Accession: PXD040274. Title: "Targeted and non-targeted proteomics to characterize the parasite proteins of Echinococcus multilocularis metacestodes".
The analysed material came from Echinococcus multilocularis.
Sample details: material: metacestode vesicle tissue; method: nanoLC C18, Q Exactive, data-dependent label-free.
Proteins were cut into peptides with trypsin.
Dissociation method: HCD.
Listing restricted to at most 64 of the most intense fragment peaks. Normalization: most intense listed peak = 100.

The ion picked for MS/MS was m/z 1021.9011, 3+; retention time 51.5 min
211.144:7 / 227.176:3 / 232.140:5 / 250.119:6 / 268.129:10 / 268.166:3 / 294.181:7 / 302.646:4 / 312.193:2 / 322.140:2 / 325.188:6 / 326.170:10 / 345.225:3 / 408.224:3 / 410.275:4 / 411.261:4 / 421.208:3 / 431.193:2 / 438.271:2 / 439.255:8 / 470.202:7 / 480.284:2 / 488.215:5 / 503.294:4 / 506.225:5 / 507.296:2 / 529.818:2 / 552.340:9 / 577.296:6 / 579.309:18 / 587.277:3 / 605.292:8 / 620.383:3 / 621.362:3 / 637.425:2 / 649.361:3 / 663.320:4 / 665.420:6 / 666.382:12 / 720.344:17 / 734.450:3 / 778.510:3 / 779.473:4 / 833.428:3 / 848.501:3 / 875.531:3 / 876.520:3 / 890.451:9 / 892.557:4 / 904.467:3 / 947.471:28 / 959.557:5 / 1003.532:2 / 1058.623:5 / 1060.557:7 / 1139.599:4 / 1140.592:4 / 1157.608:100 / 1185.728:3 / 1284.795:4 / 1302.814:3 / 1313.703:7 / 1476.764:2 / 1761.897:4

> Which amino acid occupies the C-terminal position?
It is arginine (R).

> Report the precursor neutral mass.
It is 3062.681 Da, since (m/z − 1.00728) × 3 gives that value.

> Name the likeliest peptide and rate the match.
LLPIDILNPLTVPSTYGVPLGGIGC(cam)GTIGR
Conf.: very high

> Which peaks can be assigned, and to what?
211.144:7 internal-LP / 227.176:3 b2 / 232.140:5 y2 / 250.119:6 ? / 268.129:10 ? / 268.166:3 internal-PLG / 294.181:7 internal-PLT-18 / 302.646:4 ? / 312.193:2 internal-PLT / 322.140:2 internal-TYG / 325.188:6 internal-LNP / 326.170:10 internal-PID / 345.225:3 y3 / 408.224:3 ? / 410.275:4 ? / 411.261:4 internal-PLTV / 421.208:3 internal-TYGV / 431.193:2 ? / 438.271:2 internal-ILNP / 439.255:8 internal-LPID / 470.202:7 ? / 480.284:2 ? / 488.215:5 ? / 503.294:4 y5 / 506.225:5 internal-PSTYG / 507.296:2 ? / 529.818:2 ? / 552.340:9 b5 / 577.296:6 ? / 579.309:18 y12^2 / 587.277:3 ? / 605.292:8 internal-PSTYGV / 620.383:3 ? / 621.362:3 ? / 637.425:2 a6 / 649.361:3 ? / 663.320:4 y6 / 665.420:6 b6 / 666.382:12 internal-PIDILN / 720.344:17 y7 / 734.450:3 ? / 778.510:3 b7 / 779.473:4 ? / 833.428:3 y8 / 848.501:3 ? / 875.531:3 b8-17 / 876.520:3 ? / 890.451:9 y9 / 892.557:4 b8 / 904.467:3 ? / 947.471:28 y10 / 959.557:5 ? / 1003.532:2 ? / 1058.623:5 ? / 1060.557:7 y11 / 1139.599:4 y12-18 / 1140.592:4 y12-17 / 1157.608:100 y12 / 1185.728:3 b11-18 / 1284.795:4 b12-18 / 1302.814:3 b12 / 1313.703:7 y14 / 1476.764:2 y15 / 1761.897:4 y18

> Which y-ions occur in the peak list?
y2, y3, y5, y6, y7, y8, y9, y10, y11, y12, y14, y15 and y18.

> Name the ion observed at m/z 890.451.
m/z 890.451 is assigned as y9, that is, the last 9 residues (GIGCGTIGR), charge 1+.

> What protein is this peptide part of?
Non lysosomal glucosylceramidase (EmuJ_000876700, A0A068YFZ6), residues 67 to 96.